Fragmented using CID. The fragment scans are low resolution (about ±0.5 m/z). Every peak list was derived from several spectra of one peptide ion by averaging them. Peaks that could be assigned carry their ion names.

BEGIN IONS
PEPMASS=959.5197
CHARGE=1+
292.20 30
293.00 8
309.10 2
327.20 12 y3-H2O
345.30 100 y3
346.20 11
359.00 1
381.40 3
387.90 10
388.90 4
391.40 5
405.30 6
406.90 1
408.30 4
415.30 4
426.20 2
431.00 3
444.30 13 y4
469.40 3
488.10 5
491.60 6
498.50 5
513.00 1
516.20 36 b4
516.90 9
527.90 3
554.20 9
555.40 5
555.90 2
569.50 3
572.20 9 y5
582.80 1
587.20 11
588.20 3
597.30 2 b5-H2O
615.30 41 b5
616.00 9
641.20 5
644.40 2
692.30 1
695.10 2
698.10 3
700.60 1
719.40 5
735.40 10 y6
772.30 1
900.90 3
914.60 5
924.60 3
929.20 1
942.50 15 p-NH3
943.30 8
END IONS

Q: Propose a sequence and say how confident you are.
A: Q[Gln->pyro-Glu]IYQVPTK
Confidence in the match: almost certain

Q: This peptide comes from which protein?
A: L-arabinose-binding periplasmic protein (araF, P02924), residues 191 to 198.